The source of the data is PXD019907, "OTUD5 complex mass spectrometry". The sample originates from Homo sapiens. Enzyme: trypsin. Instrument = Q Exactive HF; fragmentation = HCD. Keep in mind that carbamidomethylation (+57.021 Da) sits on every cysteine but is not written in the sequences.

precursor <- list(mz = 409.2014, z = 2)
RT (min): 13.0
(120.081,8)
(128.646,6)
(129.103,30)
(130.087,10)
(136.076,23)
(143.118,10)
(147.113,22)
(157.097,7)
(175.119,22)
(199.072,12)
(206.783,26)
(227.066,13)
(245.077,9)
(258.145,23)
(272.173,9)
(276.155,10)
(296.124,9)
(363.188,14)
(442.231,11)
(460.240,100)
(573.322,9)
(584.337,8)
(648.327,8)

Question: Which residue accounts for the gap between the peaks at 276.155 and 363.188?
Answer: The step is 87.033; serine (S) has residue mass 87.032 and matches it.

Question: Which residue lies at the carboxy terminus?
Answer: The residue is lysine (K).

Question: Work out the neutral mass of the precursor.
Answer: 816.388 Da, which is the difference m/z − 1.00728 multiplied by 2.

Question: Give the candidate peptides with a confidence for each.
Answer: EDIPSEK (confidence 99%)

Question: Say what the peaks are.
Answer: 147.113 y1, 276.155 y2, 363.188 y3, 460.240 y4, 573.322 y5, 245.077 b2, 129.103 y1-H2O, 130.087 y1-NH3, 258.145 y2-H2O, 442.231 y4-H2O, 227.066 b2-H2O

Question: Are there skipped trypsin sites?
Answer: Zero missed sites.

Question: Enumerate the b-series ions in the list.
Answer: b2.

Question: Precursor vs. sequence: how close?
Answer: That is an error of +2.1 ppm, since the calculated m/z is 409.2005.